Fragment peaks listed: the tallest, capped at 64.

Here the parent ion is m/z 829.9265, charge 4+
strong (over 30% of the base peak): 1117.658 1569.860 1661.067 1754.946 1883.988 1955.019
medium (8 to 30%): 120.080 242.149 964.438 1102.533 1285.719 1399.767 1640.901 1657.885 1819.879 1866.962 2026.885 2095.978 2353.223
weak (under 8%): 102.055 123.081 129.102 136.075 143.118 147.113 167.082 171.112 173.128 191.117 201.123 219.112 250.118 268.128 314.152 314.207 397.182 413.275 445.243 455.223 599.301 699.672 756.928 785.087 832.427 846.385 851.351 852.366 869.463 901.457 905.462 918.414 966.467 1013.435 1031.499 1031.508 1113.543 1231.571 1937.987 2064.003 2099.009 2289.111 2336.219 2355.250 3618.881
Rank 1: AFADAM[Oxidation]EVIPSTLAENAGLNPISTVTELRNR - fairly confident, 90%
Modified residues: oxidation on M6 | Monoisotopic mass: 3315.6769 Da | Precursor mass error: -0.0 ppm | Share of listed intensity explained: 50% | Cleavages seen: 11 of 30 | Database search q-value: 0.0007 | Observed mass: 3315.677 Da
Assigned peaks: {"y14": 1569.860, "y16": 1754.946, "y17": 1883.988, "y18": 1955.019, "y15": 1640.901, "b9": 964.438, "imm. F": 120.080, "y17-17": 1866.962, "y22": 2353.223, "y12": 1399.767, "y11": 1285.719, "internal AGL": 242.149, "internal IS-28": 173.128, "internal IS": 201.123, "b8": 851.351, "y22^3": 785.087, "internal GL": 171.112, "y18-17": 1937.987, "y13^2": 756.928, "a2": 191.117, "internal PSTLAE": 599.301, "b2": 219.112, "b12-18": 1231.571, "internal GL-28": 143.118, "y16-17^2": 869.463, "y22-17": 2336.219, "imm. E": 102.055}

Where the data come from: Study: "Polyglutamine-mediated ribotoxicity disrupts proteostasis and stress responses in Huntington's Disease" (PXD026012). Species in the dataset: Homo sapiens and Mus musculus. Experimental condition: method: HCD, Orbitrap MS/MS peak list (MaxQuant). Proteolytic enzyme: trypsin. These are deconvoluted peaks, so an ion of higher charge, the precursor included, can appear at its 1+ m/z.